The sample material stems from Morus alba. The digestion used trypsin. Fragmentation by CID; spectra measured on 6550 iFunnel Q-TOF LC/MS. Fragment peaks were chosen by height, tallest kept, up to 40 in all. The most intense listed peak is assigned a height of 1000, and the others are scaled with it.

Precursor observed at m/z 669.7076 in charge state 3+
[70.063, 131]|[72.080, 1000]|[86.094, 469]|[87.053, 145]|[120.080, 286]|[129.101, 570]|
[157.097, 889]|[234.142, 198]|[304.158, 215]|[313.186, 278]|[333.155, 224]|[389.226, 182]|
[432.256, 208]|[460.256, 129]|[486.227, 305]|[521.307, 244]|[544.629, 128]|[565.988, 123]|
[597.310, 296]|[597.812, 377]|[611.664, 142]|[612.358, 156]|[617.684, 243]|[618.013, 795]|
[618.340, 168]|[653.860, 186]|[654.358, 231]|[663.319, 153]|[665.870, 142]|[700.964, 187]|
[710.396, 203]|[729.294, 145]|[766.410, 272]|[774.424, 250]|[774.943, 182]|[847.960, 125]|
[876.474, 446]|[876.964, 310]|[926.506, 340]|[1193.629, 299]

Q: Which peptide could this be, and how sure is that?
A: GVVGFQLLPNGNIVLHDSK
Probability: 99%

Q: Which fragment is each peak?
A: 234.14 (y2), 486.23 (y4), 1193.63 (y11), 597.31 (y11++), 653.86 (y12++), 710.40 (y13++), 774.42 (y14++), 847.96 (y15++), 876.47 (y16++), 157.10 (b2), 313.19 (b4), 460.26 (b5), 129.10 (a2), 432.26 (a5), 333.16 (internal GFQ), 70.06 (P immonium), 72.08 (V immonium), 86.09 (L/I immonium), 120.08 (F immonium), 597.81 (y11++ iso1), 654.36 (y12++ iso1)

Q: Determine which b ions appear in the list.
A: b2, b4 and b5.

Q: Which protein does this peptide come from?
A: Epidermis-specific secreted glycoprotein EP1 (L484_018658, W9S9U6, Morus notabilis), residues 135 to 153 (not unique: other genes encoding it, 1).

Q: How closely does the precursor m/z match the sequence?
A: The calculated value is m/z 669.7056, and the resulting error is +3.0 ppm.